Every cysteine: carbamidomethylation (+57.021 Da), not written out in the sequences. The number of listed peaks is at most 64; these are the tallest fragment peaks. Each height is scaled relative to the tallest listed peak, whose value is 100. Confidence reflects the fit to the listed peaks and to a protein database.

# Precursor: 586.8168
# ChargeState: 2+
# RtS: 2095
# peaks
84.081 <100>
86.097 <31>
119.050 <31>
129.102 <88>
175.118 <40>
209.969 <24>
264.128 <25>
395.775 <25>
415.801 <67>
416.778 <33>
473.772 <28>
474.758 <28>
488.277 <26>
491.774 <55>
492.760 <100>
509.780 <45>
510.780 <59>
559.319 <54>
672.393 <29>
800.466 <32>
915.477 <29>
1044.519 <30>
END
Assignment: KEDQIAALER
Assignment confidence: 0.99
Lower-ranked matches: n/a
Modified residues: none
Molecular formula: C49H85N15O18
Precursor error: -0.6 ppm
Share of listed intensity explained: 38%
Cleavages seen: 7 of 9
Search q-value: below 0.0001
From protein: PTS system, mannose-specific IID component (SP_0282, A0A0H2UNG8)
Order taken from the database: A7-E9
Assigned peaks:
ion	m/z
imm. K-17	84.081
imm. L/I	86.097
y1	175.118
y4	488.277
y5	559.319
y6	672.393
y7	800.466
y8	915.477
y9	1044.519

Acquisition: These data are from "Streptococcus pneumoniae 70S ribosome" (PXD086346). Sample from Streptococcus pneumoniae TIGR4. Sample conditions: strain: TIGR4; material: purified 70S ribosome; genotype: wild type; extract: in-gel trypsin digest, three gel slices. Proteolytic enzyme: trypsin. Spectra from Q Exactive HF.